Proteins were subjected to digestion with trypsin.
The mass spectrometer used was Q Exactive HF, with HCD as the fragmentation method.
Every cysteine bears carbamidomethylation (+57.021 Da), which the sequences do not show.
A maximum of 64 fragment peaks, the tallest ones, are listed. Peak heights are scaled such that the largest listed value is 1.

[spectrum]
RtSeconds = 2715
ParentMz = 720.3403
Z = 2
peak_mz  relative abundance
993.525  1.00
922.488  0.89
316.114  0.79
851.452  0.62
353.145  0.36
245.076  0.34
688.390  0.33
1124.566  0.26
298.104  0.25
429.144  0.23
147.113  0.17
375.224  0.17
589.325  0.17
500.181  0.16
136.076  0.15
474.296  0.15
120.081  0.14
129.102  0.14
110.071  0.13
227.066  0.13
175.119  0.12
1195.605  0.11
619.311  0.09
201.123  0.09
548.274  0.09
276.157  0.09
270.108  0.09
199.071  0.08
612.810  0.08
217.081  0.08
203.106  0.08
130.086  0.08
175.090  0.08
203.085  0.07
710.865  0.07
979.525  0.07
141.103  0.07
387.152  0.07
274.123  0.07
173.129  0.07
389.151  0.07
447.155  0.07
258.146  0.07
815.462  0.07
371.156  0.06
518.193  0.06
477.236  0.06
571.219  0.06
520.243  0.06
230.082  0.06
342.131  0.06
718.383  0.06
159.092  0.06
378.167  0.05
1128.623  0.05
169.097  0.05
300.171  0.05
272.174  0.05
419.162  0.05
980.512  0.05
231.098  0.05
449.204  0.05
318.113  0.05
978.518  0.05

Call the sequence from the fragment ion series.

Taking the precursor at m/z 720.3403 with its charge of 2+, we get a neutral mass of 1438.666 Da.

Take water plus a proton (19.018) as the start and read the y series from the C-terminus:
y1 147.113: +128.095 = K
y2 276.157: +129.044 = E
y3 375.224: +99.067 = V
y4 474.296: +99.072 = V
y5 589.325: +115.029 = D
y6 688.390: +99.065 = V
y7 851.452: +163.062 = Y
y8 922.488: +71.036 = A
y9 993.525: +71.037 = A
y10 1124.566: +131.041 = M
y11 1195.605: +71.039 = A
Step from the last y ion to MH+: 244.07 = perhaps D + E, or M(+15.99) + P (order unknown)

Here is the b series, read from the N-terminus and starting from a proton (1.007):
b2 245.076: +244.069 = perhaps D + E, or M(+15.99) + P (order unknown)
b3 316.114: +71.038 = A
b4 447.155: +131.041 = M
b5 518.193: +71.038 = A

So far the sequence reads [244.069 Da]AMAAYVDVVEK, with masses in place of the unread parts.

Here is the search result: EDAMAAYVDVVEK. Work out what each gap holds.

Gap 244.069 -> ED (244.070)
Total: 1438.665 Da calculated, 1438.666 Da from the precursor.

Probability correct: 99%
Peak annotations:
129.102 → y1-H2O
130.086 → y1-NH3
136.076 → imm. Y
147.113 → y1
175.090 → internal AM-CO
203.085 → internal AM
217.081 → a2
227.066 → b2-H2O
245.076 → b2
258.146 → y2-H2O
274.123 → internal AMA
276.157 → y2
298.104 → b3-H2O
316.114 → b3
318.113 → internal DAM
375.224 → y3
378.167 → internal YVD
389.151 → internal DAMA
419.162 → a4
429.144 → b4-H2O
447.155 → b4
449.204 → internal AYVD
474.296 → y4
477.236 → internal YVDV
500.181 → b5-H2O
518.193 → b5
571.219 → b6-H2O
589.325 → y5
688.390 → y6
851.452 → y7
922.488 → y8
993.525 → y9
1124.566 → y10
1195.605 → y11